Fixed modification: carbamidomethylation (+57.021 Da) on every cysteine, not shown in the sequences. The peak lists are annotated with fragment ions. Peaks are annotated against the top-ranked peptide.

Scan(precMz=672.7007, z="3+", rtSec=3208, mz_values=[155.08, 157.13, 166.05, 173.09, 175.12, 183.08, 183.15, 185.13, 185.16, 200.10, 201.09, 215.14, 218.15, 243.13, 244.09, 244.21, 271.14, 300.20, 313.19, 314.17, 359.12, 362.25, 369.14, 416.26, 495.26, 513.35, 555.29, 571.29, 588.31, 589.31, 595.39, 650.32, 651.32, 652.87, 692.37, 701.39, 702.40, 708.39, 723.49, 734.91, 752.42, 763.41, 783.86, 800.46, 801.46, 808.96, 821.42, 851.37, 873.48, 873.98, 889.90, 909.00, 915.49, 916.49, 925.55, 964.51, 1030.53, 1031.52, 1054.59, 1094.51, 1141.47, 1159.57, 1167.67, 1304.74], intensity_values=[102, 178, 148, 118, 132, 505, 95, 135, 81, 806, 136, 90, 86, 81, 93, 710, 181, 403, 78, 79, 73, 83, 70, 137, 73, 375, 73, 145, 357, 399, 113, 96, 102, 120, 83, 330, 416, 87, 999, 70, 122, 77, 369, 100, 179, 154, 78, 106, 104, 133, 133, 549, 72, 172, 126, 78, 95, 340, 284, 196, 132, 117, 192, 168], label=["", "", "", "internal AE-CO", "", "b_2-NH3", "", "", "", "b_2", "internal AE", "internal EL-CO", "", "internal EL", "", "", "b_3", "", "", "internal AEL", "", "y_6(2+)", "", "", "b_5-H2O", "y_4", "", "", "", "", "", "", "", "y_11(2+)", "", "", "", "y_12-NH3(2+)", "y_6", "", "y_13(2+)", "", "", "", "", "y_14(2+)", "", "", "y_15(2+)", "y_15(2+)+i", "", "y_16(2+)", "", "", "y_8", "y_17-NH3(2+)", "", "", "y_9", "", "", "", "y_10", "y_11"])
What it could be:
  AQAELAQHIESDPLPLRK | high
Chemical formula: C88H146N26O28 | Precursor mass error: +0.1 ppm | Intensity explained: 45% | Backbone bonds with an ion: 10 of 17 | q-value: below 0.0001 | Species: Entamoeba histolytica | Order not fixed by the main ion series: A1-Q2, A6-Q7, S11-D12, P13-L14, P15-K18
Another precursor seems to contribute: LAQDDVLGDAVAR (2+), giving y_1 175.12, b_2 185.13, b_3 313.19, y_4 416.26, y_6 588.31, y_7 701.39, y_8 800.46, y_9 915.49

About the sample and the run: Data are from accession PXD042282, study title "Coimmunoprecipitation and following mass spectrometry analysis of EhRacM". The analysed material came from Entamoeba histolytica HM-1:IMSS. Sample conditions: strain: HM-1:IMSS; material: trophozoites; genotype: HA-EhRacM overexpression; treatment: DSP crosslinking; medium: BIS medium; extract: anti-HA co-immunoprecipitation eluate. The sample was digested using trypsin. Analysis was carried out on Orbitrap Fusion Lumos.